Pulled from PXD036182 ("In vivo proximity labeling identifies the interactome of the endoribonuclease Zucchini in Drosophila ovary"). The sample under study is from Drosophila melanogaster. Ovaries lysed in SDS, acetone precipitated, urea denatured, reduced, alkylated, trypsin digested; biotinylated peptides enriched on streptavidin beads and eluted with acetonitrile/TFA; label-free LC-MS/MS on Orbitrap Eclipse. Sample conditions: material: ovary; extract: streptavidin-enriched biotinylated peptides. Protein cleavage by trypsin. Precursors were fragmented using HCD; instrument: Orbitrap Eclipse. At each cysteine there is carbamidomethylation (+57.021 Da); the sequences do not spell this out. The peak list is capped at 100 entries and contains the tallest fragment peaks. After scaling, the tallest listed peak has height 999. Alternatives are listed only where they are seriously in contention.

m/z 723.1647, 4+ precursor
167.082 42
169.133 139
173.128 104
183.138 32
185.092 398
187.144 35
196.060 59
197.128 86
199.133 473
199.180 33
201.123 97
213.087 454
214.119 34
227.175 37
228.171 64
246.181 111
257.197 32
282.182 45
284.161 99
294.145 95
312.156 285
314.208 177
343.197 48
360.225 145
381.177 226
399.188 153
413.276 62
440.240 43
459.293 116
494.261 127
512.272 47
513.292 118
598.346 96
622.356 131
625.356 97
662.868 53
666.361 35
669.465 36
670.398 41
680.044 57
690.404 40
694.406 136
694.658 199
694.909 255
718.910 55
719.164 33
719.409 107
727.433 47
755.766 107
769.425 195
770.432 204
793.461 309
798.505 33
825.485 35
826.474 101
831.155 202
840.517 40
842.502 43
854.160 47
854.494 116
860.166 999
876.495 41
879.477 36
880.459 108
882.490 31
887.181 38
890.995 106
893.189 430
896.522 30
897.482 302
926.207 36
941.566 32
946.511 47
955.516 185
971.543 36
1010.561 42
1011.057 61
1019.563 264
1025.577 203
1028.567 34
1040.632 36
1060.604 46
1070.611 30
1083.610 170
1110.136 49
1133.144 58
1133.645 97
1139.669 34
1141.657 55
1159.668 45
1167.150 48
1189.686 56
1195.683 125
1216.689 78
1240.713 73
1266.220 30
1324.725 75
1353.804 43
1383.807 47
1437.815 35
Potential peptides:
#1 DPVSILVKKEELTLEGIKQFYVNVK: 99%
Modified residues: none; Calculated mass: 2888.6263 Da; Share of listed intensity explained: 79%; Cleavages seen: 22 of 24
Ions assigned:
mz,ion
246.18,y2
360.23,y3
459.29,y4
622.36,y5
769.43,y6
897.48,y7
1025.58,y8
513.29,y8 2+
1195.68,y10
598.35,y10 2+
1324.73,y11
662.87,y11 2+
1437.82,y12
719.41,y12 2+
826.47,y14 2+
891.00,y15 2+
955.52,y16 2+
1019.56,y17 2+
680.04,y17 3+
1083.61,y18 2+
1133.14,y19 2+
755.77,y19 3+
1189.69,y20 2+
793.46,y20 3+
831.16,y21 3+
860.17,y22 3+
893.19,y23 3+
694.41,y24 4+
213.09,b2
312.16,b3
399.19,b4
512.27,b5
625.36,b6
876.50,b16 2+
228.17,y2-H2O
343.20,y3-NH3
880.46,y7-NH3
882.49,y15-NH3 2+
946.51,y16-H2O 2+
1010.56,y17-H2O 2+
1011.06,y17-NH3 2+
294.15,b3-H2O
381.18,b4-H2O
494.26,b5-H2O
185.09,a2
284.16,a3
718.91,prec-NH3 4+
169.13,int(PV-CO)
173.13,int(SI-CO)
197.13,int(PV)
199.18,int(IL-CO)
201.12,int(SI)
214.12,int(VN)
227.18,int(IL)
257.20,int(KK)
314.21,int(SIL)
413.28,int(VSIL)
694.66,y24 4+ 13C
694.91,y24 4+ 13C2
719.16,prec-NH3 4+ 13C
1133.65,y19 2+ 13C